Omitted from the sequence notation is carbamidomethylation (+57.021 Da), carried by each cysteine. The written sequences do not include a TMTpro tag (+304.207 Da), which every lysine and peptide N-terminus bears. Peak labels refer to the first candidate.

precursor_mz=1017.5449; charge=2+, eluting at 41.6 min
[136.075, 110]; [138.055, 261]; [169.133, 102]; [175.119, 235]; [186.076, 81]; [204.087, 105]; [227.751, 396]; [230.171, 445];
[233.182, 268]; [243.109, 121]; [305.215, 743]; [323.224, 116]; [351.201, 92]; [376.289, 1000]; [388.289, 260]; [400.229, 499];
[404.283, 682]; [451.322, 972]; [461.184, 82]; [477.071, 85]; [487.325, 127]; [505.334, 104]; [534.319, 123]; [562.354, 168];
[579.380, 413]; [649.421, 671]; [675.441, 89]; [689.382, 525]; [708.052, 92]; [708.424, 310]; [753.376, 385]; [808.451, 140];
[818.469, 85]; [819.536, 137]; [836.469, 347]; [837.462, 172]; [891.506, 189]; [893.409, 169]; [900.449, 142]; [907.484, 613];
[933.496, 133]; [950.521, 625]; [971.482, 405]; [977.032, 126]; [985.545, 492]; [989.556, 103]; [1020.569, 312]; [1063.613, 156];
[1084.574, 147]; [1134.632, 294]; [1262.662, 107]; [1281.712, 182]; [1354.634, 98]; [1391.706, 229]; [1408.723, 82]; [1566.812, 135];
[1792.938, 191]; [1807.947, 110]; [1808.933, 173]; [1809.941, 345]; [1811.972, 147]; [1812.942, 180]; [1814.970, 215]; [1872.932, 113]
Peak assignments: 451.322 y1 | 579.380 y2 | 708.424 y3 | 836.469 y4 | 950.521 y5 | 1063.613 y6 | 1134.632 y7 | 1281.712 y8 | 404.283 b1 | 753.376 b4 | 900.449 b5 | 971.482 b6 | 1084.574 b7 | 562.354 y2-NH3 | 818.469 y4-H2O | 933.496 y5-NH3 | 1566.812 y11-CH4SO | 689.382 b4-CH4SO | 907.484 b6-CH4SO | 1020.569 b7-CH4SO | 1262.662 b9-CH4SO | 1391.706 b10-CH4SO | 376.289 a1 | 985.545 p-CH4SO^2 | 305.215 whole tag
Likeliest peptide: VM(ox)SDFAINQEQK [confident]
Mods: oxidation on M2
Elemental formula: C76[13C]14H146N18[15N]4O28S
Intensity explained: 57%
Backbone bonds with an ion: 9 of 11
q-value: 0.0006
Protein: Small ribosomal subunit protein mS39 (PTCD3, Q96EY7)
Residues: 649-660
Protein's organism: Homo sapiens
Observed mass: 2033.075 Da
Stretches of unproven order: M2-D4

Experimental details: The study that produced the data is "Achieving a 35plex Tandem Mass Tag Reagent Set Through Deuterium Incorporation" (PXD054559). Sampled organism(s): Homo sapiens. Experimental condition: material: cells. The protein sample was treated with trypsin for digestion. The peptide ions were fragmented by HCD.